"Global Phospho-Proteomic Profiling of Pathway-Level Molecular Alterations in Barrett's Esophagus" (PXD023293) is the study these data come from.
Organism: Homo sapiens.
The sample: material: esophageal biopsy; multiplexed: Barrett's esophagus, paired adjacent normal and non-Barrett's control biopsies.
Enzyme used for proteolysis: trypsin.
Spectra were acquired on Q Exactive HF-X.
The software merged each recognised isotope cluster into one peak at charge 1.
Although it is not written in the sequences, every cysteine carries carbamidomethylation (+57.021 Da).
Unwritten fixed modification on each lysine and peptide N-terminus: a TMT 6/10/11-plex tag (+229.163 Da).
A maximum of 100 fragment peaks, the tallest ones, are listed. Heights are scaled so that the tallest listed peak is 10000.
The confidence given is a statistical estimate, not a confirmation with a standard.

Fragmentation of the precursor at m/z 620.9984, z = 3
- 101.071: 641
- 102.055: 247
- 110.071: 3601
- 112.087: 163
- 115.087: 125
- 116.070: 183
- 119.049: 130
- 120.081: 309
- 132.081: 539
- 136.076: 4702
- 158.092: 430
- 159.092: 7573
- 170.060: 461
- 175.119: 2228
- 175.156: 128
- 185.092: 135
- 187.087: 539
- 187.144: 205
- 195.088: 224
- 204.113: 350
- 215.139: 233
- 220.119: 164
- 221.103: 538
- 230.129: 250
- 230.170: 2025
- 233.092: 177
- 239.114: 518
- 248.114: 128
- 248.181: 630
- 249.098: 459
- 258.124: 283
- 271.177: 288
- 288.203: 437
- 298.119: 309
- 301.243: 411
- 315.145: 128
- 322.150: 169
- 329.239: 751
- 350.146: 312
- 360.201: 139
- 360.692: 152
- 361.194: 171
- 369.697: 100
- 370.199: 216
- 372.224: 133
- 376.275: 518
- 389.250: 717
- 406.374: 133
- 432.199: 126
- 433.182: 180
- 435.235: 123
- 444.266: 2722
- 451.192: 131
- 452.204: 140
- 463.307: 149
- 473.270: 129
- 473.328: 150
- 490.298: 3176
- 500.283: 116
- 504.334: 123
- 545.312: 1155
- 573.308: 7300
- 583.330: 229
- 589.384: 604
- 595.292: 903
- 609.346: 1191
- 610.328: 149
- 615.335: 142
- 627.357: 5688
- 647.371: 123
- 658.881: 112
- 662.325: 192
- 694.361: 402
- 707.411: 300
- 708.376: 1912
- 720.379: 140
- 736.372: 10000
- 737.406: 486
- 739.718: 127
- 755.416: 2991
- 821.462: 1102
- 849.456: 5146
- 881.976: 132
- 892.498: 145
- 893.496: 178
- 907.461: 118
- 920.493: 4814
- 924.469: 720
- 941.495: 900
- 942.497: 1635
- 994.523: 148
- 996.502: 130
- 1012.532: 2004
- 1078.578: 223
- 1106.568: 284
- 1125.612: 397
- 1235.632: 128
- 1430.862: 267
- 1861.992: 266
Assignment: VDEYLAWQHTTLR (0.99)
Modifications: only the fixed ones; Calculated mass: 1859.9733 Da; Error: +0.0 ppm; Cleavages seen: 12 of 12; Protein match: Glutathione S-transferase theta-1 (GSTT1, P30711); Neutral mass: 1859.973 Da
Peak identities: 101.071 is Imm-Q, 102.055 is Imm-E, 110.071 is Imm-H, 112.087 is Imm-R-NH3, 136.076 is Imm-Y, 158.092 is y1-NH3, 159.092 is Imm-W, 175.119 is y1, 187.144 is TL-CO internal, 215.139 is TL internal, 221.103 is HT-H2O internal, 230.129 is AW-CO internal, 230.170 is intact tag, 239.114 is HT internal, 258.124 is AW internal, 271.177 is y2-NH3, 288.203 is y2, 301.243 is a1, 315.145 is WQ internal, 329.239 is b1, 369.697 is y6-NH3 2+, 372.224 is y3-NH3, 389.250 is y3, 444.266 is b2, 452.204 is WQH internal, 473.270 is y4-NH3, 490.298 is y4, 545.312 is a3, 573.308 is b3, 609.346 is y5-H2O, 610.328 is y5-NH3, 627.357 is y5, 708.376 is a4, 736.372 is b4, 737.406 is y6-H2O, 755.416 is y6, 821.462 is a5, 849.456 is b5, 892.498 is a6, 920.493 is b6, 924.469 is y7-NH3, 941.495 is y7, 994.523 is y8-H2O, 1012.532 is y8, 1078.578 is a7, 1106.568 is b7, 1125.612 is y9